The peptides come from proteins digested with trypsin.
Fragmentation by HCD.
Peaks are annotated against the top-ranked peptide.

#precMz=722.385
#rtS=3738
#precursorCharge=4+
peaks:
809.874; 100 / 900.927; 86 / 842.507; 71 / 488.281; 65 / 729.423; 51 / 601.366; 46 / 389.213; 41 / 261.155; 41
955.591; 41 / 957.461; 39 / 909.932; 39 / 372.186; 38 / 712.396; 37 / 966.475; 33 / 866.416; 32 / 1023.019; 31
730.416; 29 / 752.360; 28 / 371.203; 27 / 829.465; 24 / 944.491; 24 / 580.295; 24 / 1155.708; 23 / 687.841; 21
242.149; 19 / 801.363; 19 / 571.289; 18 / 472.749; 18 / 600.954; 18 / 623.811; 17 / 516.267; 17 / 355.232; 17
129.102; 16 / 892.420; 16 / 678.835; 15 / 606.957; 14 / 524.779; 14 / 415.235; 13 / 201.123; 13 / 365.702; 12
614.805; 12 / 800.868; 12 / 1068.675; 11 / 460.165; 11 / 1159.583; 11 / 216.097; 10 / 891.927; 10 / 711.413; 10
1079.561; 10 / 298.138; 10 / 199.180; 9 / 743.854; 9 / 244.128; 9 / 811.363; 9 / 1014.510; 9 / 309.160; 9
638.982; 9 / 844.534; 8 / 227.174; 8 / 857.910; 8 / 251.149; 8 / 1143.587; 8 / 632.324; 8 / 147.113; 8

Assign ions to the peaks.
809.874 [b14++]; 900.927 [b16-H2O++]; 842.507 [y7]; 488.281 [y4]; 729.423 [y6]; 601.366 [y5]; 389.213 [y3]; 261.155 [y2]; 955.591 [y8]; 957.461 [b17-H2O++]; 909.932 [b16++]; 372.186 [y3-NH3]; 966.475 [b17++]; 866.416 [b15++]; 1023.019 [b18++]; 752.360 [b13++]; 371.203 [y3-H2O]; 829.465 [b7]; 944.491 [b8]; 580.295 [b10++]; 1155.708 [y10]; 687.841 [b12++]; 242.149 [IQ internal]; 801.363 [b14-NH3++]; 571.289 [b10-H2O++]; 472.749 [b8++]; 623.811 [b11++]; 516.267 [b4]; 355.232 [LLQ internal]; 129.102 [y1-H2O]; 678.835 [b12-H2O++]; 606.957 [b16+++]; 415.235 [b7++]; 201.123 [IS internal]; 365.702 [b6++]; 614.805 [b11-H2O++]; 800.868 [b14-H2O++]; 1068.675 [y9]; 460.165 [SQED internal]; 1159.583 [b10]; 216.097 [SQ internal]; 1079.561 [b19++]; 199.180 [LL-CO internal]; 743.854 [b13-NH3++]; 244.128 [y2-NH3]; 309.160 [b5++]; 227.174 [LL internal]; 857.910 [b15-NH3++]; 251.149 [b2]; 1143.587 [b20++]; 147.113 [y1]

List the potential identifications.
* HIQHTLVDSQSQEDISLLLQLVQNK | 99%

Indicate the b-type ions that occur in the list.
b2, b4, b5, b6, b7, b8, b10, b11, b12, b13, b14, b15, b16, b17, b18, b19 and b20.